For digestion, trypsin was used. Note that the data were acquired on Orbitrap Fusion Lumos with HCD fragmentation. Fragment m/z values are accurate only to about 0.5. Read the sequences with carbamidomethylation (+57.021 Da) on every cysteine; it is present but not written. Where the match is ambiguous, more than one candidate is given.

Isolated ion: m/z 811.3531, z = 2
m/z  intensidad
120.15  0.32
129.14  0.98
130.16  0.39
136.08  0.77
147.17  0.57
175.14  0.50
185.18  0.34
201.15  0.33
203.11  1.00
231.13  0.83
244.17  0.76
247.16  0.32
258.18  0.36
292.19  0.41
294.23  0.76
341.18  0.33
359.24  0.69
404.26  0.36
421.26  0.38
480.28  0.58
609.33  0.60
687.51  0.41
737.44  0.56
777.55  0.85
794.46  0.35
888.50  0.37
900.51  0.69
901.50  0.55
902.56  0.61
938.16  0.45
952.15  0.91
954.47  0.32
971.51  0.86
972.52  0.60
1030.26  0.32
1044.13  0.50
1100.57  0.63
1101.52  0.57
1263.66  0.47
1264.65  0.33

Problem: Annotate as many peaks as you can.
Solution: 147.17 y1; 294.23 y2; 480.28 y4; 609.33 y5; 737.44 y6; 900.51 y7; 971.51 y8; 1100.57 y9; 1263.66 y10; 231.13 b2; 359.24 b3; 129.14 y1-H2O; 341.18 b3-H2O; 203.11 a2; 120.15 immonium F; 136.08 immonium Y; 972.52 y8 M+1; 1264.65 y10 M+1

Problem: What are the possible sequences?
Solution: TEQYEAYQEADFK
Confidence: confident, 99%

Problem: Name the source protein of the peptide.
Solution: Calponin-homology (CH) domain-containing protein (A0A913XDK4), residues 1240 to 1252.